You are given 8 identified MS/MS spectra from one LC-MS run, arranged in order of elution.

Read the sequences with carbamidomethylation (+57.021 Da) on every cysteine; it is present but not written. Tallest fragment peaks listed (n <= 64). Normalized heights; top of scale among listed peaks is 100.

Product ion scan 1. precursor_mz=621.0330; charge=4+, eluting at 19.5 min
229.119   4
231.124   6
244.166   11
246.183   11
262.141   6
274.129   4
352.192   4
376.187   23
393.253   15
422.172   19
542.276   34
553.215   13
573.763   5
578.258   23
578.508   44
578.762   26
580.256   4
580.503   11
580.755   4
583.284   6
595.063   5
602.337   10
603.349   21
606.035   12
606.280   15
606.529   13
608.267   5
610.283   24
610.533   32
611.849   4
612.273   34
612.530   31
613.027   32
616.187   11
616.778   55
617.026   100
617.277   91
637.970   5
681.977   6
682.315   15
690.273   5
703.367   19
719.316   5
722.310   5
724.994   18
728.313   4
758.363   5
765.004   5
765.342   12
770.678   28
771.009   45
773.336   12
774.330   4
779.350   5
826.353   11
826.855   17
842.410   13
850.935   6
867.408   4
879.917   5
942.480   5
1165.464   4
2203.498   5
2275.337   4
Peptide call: (carb)-KHERVHSNERPFACHMCDK [very high, 99%]
Species: Homo sapiens
Marked peaks:
229.119   4 (?)
231.124   6 (?)
244.166   11 (?)
246.183   11 (?)
262.141   6 (y2)
274.129   4 (?)
352.192   4 (?)
376.187   23 (?)
393.253   15 (?)
422.172   19 (y3)
542.276   34 (?)
553.215   13 (y4)
573.763   5 (?)
578.258   23 (y18^4)
578.508   44 (y18^4+i)
578.762   26 (y18^4+2i)
580.256   4 (?)
580.503   11 (?)
580.755   4 (?)
583.284   6 (?)
595.063   5 (?)
602.337   10 (?)
603.349   21 (?)
606.035   12 (?)
606.280   15 (?)
606.529   13 (?)
608.267   5 (?)
610.283   24 (?)
610.533   32 (?)
611.849   4 (?)
612.273   34 (?)
612.530   31 (?)
613.027   32 (?)
616.187   11 (?)
616.778   55 (precursor-17^4)
617.026   100 (precursor-17^4+i)
617.277   91 (precursor-17^4+2i)
637.970   5 (?)
681.977   6 (y16^3)
682.315   15 (y16^3+i)
690.273   5 (y5)
703.367   19 (?)
719.316   5 (?)
722.310   5 (?)
724.994   18 (y17^3)
728.313   4 (?)
758.363   5 (?)
765.004   5 (?)
765.342   12 (?)
770.678   28 (y18^3)
771.009   45 (y18^3+i)
773.336   12 (?)
774.330   4 (?)
779.350   5 (?)
826.353   11 (y13^2)
826.855   17 (y13^2+i)
842.410   13 (?)
850.935   6 (?)
867.408   4 (?)
879.917   5 (?)
942.480   5 (?)
1165.464   4 (y9)
2203.498   5 (?)
2275.337   4 (?)

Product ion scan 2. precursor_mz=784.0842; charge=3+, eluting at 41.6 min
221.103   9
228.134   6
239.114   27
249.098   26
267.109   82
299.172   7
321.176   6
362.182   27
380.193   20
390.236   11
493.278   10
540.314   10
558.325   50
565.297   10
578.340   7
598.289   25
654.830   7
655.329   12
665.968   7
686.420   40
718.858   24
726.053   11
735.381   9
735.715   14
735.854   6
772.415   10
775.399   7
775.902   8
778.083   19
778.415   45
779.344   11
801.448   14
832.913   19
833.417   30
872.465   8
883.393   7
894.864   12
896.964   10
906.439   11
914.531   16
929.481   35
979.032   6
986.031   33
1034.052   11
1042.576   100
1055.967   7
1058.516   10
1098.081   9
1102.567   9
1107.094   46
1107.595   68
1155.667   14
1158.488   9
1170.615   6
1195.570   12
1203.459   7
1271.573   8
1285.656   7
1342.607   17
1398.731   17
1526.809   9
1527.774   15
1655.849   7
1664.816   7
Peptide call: HELLNSTREDLQLDKPASGVK [very high, 99%]
Species: Homo sapiens
Marked peaks:
221.103   9 (?)
228.134   6 (internal LN)
239.114   27 (a2)
249.098   26 (b2-18)
267.109   82 (b2)
299.172   7 (?)
321.176   6 (?)
362.182   27 (b3-18)
380.193   20 (b3)
390.236   11 (y4)
493.278   10 (b4)
540.314   10 (y6-18)
558.325   50 (y6)
565.297   10 (?)
578.340   7 (y11^2)
598.289   25 (b10^2)
654.830   7 (b11^2)
655.329   12 (?)
665.968   7 (?)
686.420   40 (y7)
718.858   24 (b12^2)
726.053   11 (?)
735.381   9 (?)
735.715   14 (?)
735.854   6 (?)
772.415   10 (?)
775.399   7 (b13^2)
775.902   8 (b13^2+i)
778.083   19 (precursor-18^3)
778.415   45 (y14^2)
779.344   11 (?)
801.448   14 (y8)
832.913   19 (b14^2)
833.417   30 (b14^2+i)
872.465   8 (y16^2)
883.393   7 (?)
894.864   12 (?)
896.964   10 (b15^2)
906.439   11 (?)
914.531   16 (y9)
929.481   35 (y17^2)
979.032   6 (?)
986.031   33 (y18^2)
1034.052   11 (y19-17^2)
1042.576   100 (y10)
1055.967   7 (?)
1058.516   10 (?)
1098.081   9 (y20-18^2)
1102.567   9 (b20^2)
1107.094   46 (y20^2)
1107.595   68 (y20^2+i)
1155.667   14 (y11)
1158.488   9 (?)
1170.615   6 (?)
1195.570   12 (b10)
1203.459   7 (?)
1271.573   8 (?)
1285.656   7 (?)
1342.607   17 (?)
1398.731   17 (?)
1526.809   9 (?)
1527.774   15 (?)
1655.849   7 (?)
1664.816   7 (b14)

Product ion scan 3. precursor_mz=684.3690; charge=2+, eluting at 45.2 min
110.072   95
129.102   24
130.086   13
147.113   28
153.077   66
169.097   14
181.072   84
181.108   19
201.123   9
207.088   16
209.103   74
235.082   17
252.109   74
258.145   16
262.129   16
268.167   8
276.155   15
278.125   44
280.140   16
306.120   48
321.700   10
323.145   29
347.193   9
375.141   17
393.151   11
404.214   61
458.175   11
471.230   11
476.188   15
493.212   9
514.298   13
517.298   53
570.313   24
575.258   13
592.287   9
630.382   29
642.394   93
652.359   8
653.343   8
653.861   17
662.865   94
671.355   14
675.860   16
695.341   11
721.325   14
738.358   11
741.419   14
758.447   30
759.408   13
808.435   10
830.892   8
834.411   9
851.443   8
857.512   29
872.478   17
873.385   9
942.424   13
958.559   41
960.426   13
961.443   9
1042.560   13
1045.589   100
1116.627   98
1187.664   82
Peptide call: (carb)-HAASTVQILGAEK [very high, 99%]
Species: Homo sapiens
Marked peaks:
110.072   95 (immonium H)
129.102   24 (y1-18)
130.086   13 (y1-17)
147.113   28 (y1)
153.077   66 (a1)
169.097   14 (?)
181.072   84 (b1)
181.108   19 (?)
201.123   9 (internal TV)
207.088   16 (?)
209.103   74 (?)
235.082   17 (?)
252.109   74 (b2)
258.145   16 (y2-18)
262.129   16 (?)
268.167   8 (?)
276.155   15 (y2)
278.125   44 (?)
280.140   16 (?)
306.120   48 (?)
321.700   10 (?)
323.145   29 (b3)
347.193   9 (y3)
375.141   17 (?)
393.151   11 (?)
404.214   61 (y4)
458.175   11 (?)
471.230   11 (?)
476.188   15 (?)
493.212   9 (b5-18)
514.298   13 (y10-18^2)
517.298   53 (y5)
570.313   24 (?)
575.258   13 (?)
592.287   9 (b6-18)
630.382   29 (y6)
642.394   93 (?)
652.359   8 (?)
653.343   8 (?)
653.861   17 (?)
662.865   94 (?)
671.355   14 (?)
675.860   16 (precursor-17^2)
695.341   11 (?)
721.325   14 (b7-17)
738.358   11 (b7)
741.419   14 (y7-17)
758.447   30 (y7)
759.408   13 (?)
808.435   10 (?)
830.892   8 (?)
834.411   9 (b8-17)
851.443   8 (b8)
857.512   29 (y8)
872.478   17 (?)
873.385   9 (?)
942.424   13 (?)
958.559   41 (y9)
960.426   13 (?)
961.443   9 (?)
1042.560   13 (?)
1045.589   100 (y10)
1116.627   98 (y11)
1187.664   82 (y12)

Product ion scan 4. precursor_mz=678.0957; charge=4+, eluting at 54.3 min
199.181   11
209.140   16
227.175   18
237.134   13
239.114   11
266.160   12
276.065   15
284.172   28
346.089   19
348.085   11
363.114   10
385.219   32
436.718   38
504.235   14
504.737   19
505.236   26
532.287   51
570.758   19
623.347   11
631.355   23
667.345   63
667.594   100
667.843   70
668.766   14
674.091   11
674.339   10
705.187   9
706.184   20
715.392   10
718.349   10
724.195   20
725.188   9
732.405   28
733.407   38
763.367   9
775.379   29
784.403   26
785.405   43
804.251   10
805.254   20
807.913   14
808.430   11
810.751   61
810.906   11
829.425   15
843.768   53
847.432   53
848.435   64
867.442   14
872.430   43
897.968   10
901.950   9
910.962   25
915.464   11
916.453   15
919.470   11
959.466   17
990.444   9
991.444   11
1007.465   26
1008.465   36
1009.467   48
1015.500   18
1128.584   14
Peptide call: (carb)-HVGGRVMVTDADRSILSPGGSCGPIK [high, 90%]
Species: Homo sapiens
Marked peaks:
199.181   11 (?)
209.140   16 (?)
227.175   18 (?)
237.134   13 (?)
239.114   11 (?)
266.160   12 (?)
276.065   15 (?)
284.172   28 (?)
346.089   19 (?)
348.085   11 (?)
363.114   10 (?)
385.219   32 (?)
436.718   38 (y9^2)
504.235   14 (?)
504.737   19 (?)
505.236   26 (?)
532.287   51 (?)
570.758   19 (?)
623.347   11 (?)
631.355   23 (?)
667.345   63 (?)
667.594   100 (?)
667.843   70 (?)
668.766   14 (?)
674.091   11 (?)
674.339   10 (?)
705.187   9 (?)
706.184   20 (?)
715.392   10 (?)
718.349   10 (y7)
724.195   20 (?)
725.188   9 (?)
732.405   28 (?)
733.407   38 (?)
763.367   9 (b7-17)
775.379   29 (y8)
784.403   26 (?)
785.405   43 (?)
804.251   10 (?)
805.254   20 (?)
807.913   14 (y16^2)
808.430   11 (?)
810.751   61 (y24^3)
810.906   11 (b15-17^2)
829.425   15 (?)
843.768   53 (y25^3)
847.432   53 (?)
848.435   64 (?)
867.442   14 (b16-17^2)
872.430   43 (y9)
897.968   10 (?)
901.950   9 (?)
910.962   25 (b17-17^2)
915.464   11 (?)
916.453   15 (?)
919.470   11 (b17^2)
959.466   17 (y10)
990.444   9 (?)
991.444   11 (?)
1007.465   26 (?)
1008.465   36 (?)
1009.467   48 (?)
1015.500   18 (?)
1128.584   14 (?)

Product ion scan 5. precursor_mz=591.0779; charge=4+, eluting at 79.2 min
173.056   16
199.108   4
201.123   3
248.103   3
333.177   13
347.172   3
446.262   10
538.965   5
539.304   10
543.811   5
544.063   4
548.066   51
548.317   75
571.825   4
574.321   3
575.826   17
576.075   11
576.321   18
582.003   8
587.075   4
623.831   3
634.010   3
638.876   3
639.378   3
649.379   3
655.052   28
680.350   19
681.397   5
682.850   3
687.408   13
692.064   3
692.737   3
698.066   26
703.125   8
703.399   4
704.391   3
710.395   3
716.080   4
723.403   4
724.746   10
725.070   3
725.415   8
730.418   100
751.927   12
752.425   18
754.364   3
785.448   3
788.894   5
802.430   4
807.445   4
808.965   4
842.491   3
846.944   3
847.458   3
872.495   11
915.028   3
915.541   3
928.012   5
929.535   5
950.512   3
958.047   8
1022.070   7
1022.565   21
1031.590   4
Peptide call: (carb)-EPESTLRALRLLHDLQIGEK [high, 90%]
Species: Homo sapiens
Marked peaks:
173.056   16 (b1)
199.108   4 (?)
201.123   3 (?)
248.103   3 (?)
333.177   13 (y3)
347.172   3 (?)
446.262   10 (y4)
538.965   5 (?)
539.304   10 (?)
543.811   5 (?)
544.063   4 (?)
548.066   51 (y19^4)
548.317   75 (y19^4+i)
571.825   4 (?)
574.321   3 (y5)
575.826   17 (?)
576.075   11 (?)
576.321   18 (?)
582.003   8 (?)
587.075   4 (?)
623.831   3 (?)
634.010   3 (?)
638.876   3 (?)
639.378   3 (?)
649.379   3 (?)
655.052   28 (y17^3)
680.350   19 (?)
681.397   5 (?)
682.850   3 (?)
687.408   13 (y6)
692.064   3 (?)
692.737   3 (?)
698.066   26 (y18^3)
703.125   8 (?)
703.399   4 (b12-17^2)
704.391   3 (?)
710.395   3 (?)
716.080   4 (?)
723.403   4 (?)
724.746   10 (?)
725.070   3 (?)
725.415   8 (?)
730.418   100 (y19^3)
751.927   12 (?)
752.425   18 (?)
754.364   3 (?)
785.448   3 (?)
788.894   5 (?)
802.430   4 (y7)
807.445   4 (?)
808.965   4 (?)
842.491   3 (?)
846.944   3 (?)
847.458   3 (?)
872.495   11 (?)
915.028   3 (?)
915.541   3 (?)
928.012   5 (?)
929.535   5 (?)
950.512   3 (?)
958.047   8 (?)
1022.070   7 (?)
1022.565   21 (?)
1031.590   4 (?)

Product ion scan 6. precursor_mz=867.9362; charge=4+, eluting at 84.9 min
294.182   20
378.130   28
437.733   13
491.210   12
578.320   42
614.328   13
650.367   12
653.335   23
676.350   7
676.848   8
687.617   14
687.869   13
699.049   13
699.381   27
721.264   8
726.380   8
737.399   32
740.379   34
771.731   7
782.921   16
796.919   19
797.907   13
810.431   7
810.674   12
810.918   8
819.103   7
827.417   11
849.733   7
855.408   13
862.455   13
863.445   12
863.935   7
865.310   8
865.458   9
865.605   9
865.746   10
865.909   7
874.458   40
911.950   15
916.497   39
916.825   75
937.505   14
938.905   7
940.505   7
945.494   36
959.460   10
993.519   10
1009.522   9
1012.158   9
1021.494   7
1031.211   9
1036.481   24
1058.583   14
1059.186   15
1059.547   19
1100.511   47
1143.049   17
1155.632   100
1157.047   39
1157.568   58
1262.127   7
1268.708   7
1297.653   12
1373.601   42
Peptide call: DDFLDDPGLRNDTRNMPVQLPLAHSGWLFK as its M+1 isotope [high, 90%]
Species: Homo sapiens
Marked peaks:
294.182   20 (y2)
378.130   28 (b3)
437.733   13 (y7^2)
491.210   12 (b4)
578.320   42 (y10^2)
614.328   13 (?)
650.367   12 (y5)
653.335   23 (internal PGLRND)
676.350   7 (?)
676.848   8 (?)
687.617   14 (?)
687.869   13 (?)
699.049   13 (y18^3)
699.381   27 (y18^3+i)
721.264   8 (b6)
726.380   8 (?)
737.399   32 (y6)
740.379   34 (?)
771.731   7 (?)
782.921   16 (?)
796.919   19 (?)
797.907   13 (?)
810.431   7 (?)
810.674   12 (?)
810.918   8 (?)
819.103   7 (?)
827.417   11 (?)
849.733   7 (?)
855.408   13 (?)
862.455   13 (?)
863.445   12 (?)
863.935   7 (?)
865.310   8 (?)
865.458   9 (?)
865.605   9 (?)
865.746   10 (?)
865.909   7 (?)
874.458   40 (y7)
911.950   15 (?)
916.497   39 (y24^3)
916.825   75 (y24^3+i)
937.505   14 (?)
938.905   7 (?)
940.505   7 (?)
945.494   36 (y8)
959.460   10 (?)
993.519   10 (?)
1009.522   9 (?)
1012.158   9 (?)
1021.494   7 (?)
1031.211   9 (?)
1036.481   24 (b18^2)
1058.583   14 (y9)
1059.186   15 (?)
1059.547   19 (?)
1100.511   47 (b19^2)
1143.049   17 (?)
1155.632   100 (y10)
1157.047   39 (b20^2)
1157.568   58 (?)
1262.127   7 (b22^2)
1268.708   7 (y11)
1297.653   12 (?)
1373.601   42 (b12)

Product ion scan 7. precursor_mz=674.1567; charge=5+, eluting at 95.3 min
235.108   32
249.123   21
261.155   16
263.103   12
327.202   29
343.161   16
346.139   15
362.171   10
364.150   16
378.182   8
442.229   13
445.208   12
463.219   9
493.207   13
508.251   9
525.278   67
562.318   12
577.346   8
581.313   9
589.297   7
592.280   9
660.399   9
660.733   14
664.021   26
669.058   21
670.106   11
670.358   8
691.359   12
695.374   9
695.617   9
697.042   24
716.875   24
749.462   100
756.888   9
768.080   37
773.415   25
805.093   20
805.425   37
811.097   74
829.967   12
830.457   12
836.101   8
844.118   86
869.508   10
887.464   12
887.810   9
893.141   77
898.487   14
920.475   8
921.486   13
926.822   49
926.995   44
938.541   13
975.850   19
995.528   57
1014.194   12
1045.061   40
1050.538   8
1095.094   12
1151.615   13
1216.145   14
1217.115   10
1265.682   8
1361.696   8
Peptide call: NLVDFTFVENVVHGHILAAEQLSRDSTLGGK [very high, 99%]
Species: Homo sapiens
Marked peaks:
235.108   32 (internal DF-28)
249.123   21 (internal FT)
261.155   16 (y3)
263.103   12 (internal DF)
327.202   29 (b3)
343.161   16 (internal VEN)
346.139   15 (internal DFT-18)
362.171   10 (internal VDF)
364.150   16 (internal DFT)
378.182   8 (?)
442.229   13 (b4)
445.208   12 (?)
463.219   9 (internal VDFT)
493.207   13 (?)
508.251   9 (?)
525.278   67 (?)
562.318   12 (y6)
577.346   8 (?)
581.313   9 (y11^2)
589.297   7 (b5)
592.280   9 (?)
660.399   9 (?)
660.733   14 (?)
664.021   26 (y19^3)
669.058   21 (?)
670.106   11 (?)
670.358   8 (?)
691.359   12 (?)
695.374   9 (?)
695.617   9 (?)
697.042   24 (y20^3)
716.875   24 (y14^2)
749.462   100 (?)
756.888   9 (?)
768.080   37 (y22^3)
773.415   25 (y15^2)
805.093   20 (?)
805.425   37 (?)
811.097   74 (y23^3)
829.967   12 (y16^2)
830.457   12 (?)
836.101   8 (?)
844.118   86 (y24^3)
869.508   10 (?)
887.464   12 (?)
887.810   9 (?)
893.141   77 (y25^3)
898.487   14 (y17^2)
920.475   8 (y9)
921.486   13 (?)
926.822   49 (y26^3)
926.995   44 (y18^2)
938.541   13 (?)
975.850   19 (y27^3)
995.528   57 (y19^2)
1014.194   12 (y28^3)
1045.061   40 (y20^2)
1050.538   8 (?)
1095.094   12 (?)
1151.615   13 (y22^2)
1216.145   14 (y23^2)
1217.115   10 (?)
1265.682   8 (y24^2)
1361.696   8 (y13)

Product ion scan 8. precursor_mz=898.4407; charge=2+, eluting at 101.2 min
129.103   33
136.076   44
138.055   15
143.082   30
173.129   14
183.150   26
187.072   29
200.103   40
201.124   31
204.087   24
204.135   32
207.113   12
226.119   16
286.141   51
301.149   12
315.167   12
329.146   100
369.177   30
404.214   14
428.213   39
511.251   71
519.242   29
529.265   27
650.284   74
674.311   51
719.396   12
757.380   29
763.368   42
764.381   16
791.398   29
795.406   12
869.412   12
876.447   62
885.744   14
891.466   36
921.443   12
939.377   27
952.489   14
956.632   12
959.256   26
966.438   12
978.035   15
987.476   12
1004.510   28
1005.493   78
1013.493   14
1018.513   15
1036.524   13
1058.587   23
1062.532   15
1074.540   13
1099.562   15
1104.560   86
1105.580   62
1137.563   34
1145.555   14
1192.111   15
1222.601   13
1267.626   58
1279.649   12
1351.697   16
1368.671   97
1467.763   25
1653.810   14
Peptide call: (carb)-VGEVTYVELLMDAEGK [very high, 99%]
Species: Homo sapiens
Marked peaks:
129.103   33 (y1-18)
136.076   44 (immonium Y)
138.055   15 (?)
143.082   30 (b1)
173.129   14 (internal VT-28)
183.150   26 (?)
187.072   29 (internal GE)
200.103   40 (b2)
201.124   31 (internal VT)
204.087   24 (?)
204.135   32 (y2)
207.113   12 (?)
226.119   16 (?)
286.141   51 (internal GEV)
301.149   12 (a3)
315.167   12 (y3-18)
329.146   100 (b3)
369.177   30 (?)
404.214   14 (y4)
428.213   39 (b4)
511.251   71 (b5-18)
519.242   29 (y5)
529.265   27 (b5)
650.284   74 (y6)
674.311   51 (b6-18)
719.396   12 (?)
757.380   29 (?)
763.368   42 (y7)
764.381   16 (?)
791.398   29 (b7)
795.406   12 (?)
869.412   12 (?)
876.447   62 (y8)
885.744   14 (?)
891.466   36 (?)
921.443   12 (?)
939.377   27 (?)
952.489   14 (?)
956.632   12 (?)
959.256   26 (?)
966.438   12 (?)
978.035   15 (?)
987.476   12 (y9-18)
1004.510   28 (?)
1005.493   78 (y9)
1013.493   14 (?)
1018.513   15 (?)
1036.524   13 (?)
1058.587   23 (?)
1062.532   15 (?)
1074.540   13 (?)
1099.562   15 (?)
1104.560   86 (y10)
1105.580   62 (?)
1137.563   34 (?)
1145.555   14 (?)
1192.111   15 (?)
1222.601   13 (?)
1267.626   58 (y11)
1279.649   12 (?)
1351.697   16 (?)
1368.671   97 (y12)
1467.763   25 (?)
1653.810   14 (y15)

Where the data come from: The sample was sourced from Homo sapiens. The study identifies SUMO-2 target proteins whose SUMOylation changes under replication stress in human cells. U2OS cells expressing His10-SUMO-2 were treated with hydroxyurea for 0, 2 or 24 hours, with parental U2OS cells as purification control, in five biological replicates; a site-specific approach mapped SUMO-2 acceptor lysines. Recorded for this sample: strain: U2OS; treatment: untreated; time: 0 h; extract: His10-SUMO-2 conjugate purification (denaturing). Digestion enzyme: trypsin. MS/MS fragmentation: HCD.